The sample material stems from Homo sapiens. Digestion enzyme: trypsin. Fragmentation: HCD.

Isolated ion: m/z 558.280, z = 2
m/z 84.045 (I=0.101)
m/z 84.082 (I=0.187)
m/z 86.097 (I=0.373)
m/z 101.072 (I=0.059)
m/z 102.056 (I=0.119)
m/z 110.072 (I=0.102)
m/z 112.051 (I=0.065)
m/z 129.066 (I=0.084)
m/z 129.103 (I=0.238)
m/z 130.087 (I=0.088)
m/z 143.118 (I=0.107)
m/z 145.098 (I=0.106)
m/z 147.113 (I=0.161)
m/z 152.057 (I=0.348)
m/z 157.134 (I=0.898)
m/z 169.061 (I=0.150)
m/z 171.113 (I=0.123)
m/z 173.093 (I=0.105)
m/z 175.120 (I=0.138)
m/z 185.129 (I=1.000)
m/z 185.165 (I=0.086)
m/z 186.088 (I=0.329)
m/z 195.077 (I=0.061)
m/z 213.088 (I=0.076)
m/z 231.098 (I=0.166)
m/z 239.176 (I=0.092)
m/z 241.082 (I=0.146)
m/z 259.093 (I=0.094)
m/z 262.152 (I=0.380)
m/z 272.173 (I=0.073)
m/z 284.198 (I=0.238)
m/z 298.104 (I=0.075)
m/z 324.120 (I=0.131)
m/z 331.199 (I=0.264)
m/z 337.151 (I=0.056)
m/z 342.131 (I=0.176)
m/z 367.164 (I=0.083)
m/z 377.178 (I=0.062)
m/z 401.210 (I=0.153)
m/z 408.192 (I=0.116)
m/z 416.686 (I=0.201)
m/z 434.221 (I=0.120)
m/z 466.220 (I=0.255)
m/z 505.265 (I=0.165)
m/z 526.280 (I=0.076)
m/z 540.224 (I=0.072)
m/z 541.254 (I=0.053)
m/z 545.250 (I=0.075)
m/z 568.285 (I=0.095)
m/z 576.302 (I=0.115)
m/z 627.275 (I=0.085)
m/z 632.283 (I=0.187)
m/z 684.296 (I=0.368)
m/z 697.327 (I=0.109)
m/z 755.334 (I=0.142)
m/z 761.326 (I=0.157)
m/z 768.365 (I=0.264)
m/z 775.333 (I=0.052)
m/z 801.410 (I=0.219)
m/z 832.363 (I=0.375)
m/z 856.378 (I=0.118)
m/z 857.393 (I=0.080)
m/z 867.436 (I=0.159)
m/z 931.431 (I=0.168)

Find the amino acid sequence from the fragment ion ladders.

Charge 2+ and m/z 558.280 put the neutral mass of the precursor at 1114.545 Da.

y series, read from the C-terminus, beginning at water plus a proton (19.018):
y1 147.113: +128.095 = K
y3 408.192: +261.079 = tentatively C(+57.02) + T, or M(+15.99) + N, order unknown
y4 545.250: +137.058 = H
y5 632.283: +87.033 = S
y6 761.326: +129.043 = E
y7 832.363: +71.037 = A
y8 931.431: +99.068 = V
Intact peptide (MH+) less the final y ion: 184.12 = tentatively A + L/I, order unknown

Starting from a proton (1.007), the b series reads from the N-terminus:
b2 185.129: +184.122 = tentatively A + L/I, order unknown
b3 284.198: +99.069 = V

Reading, N- to C-terminus: (184.122 Da)VAESH(261.079 Da)K (unresolved stretches are given as masses).

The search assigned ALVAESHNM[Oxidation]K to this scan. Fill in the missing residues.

- AL: calculated 184.121, observed 184.122
- NM[Oxidation]: calculated 261.078, observed 261.079
Peptide mass: 1114.544 Da (calculated).

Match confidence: firm, 99%
Fragment matches:
  185.129 b2
  157.134 a2
  832.363 y7
  86.097 L/I immonium
  768.365 y7-CH4SO
  466.220 y8^2
  129.103 y1-H2O
  284.198 b3
  416.686 y7^2
  84.082 K-NH3 immonium
  632.283 y5
  931.431 y8
  147.113 y1
  867.436 y8-CH4SO
  761.326 y6
  434.221 y8-CH4SO^2
  102.056 E immonium
  408.192 y3
  697.327 y6-CH4SO
  110.072 H immonium
  84.045 E-H2O immonium
  568.285 y5-CH4SO
  130.087 y1-NH3
  526.280 prec-CH4SO^2
  545.250 y4
Likely also present: EETAGSYDSR (2+, m/z 557.74): y1 175.120, b2 259.093, y2 262.152, y3 377.178, y5 627.275, y6 684.296, y7 755.334, y8 856.378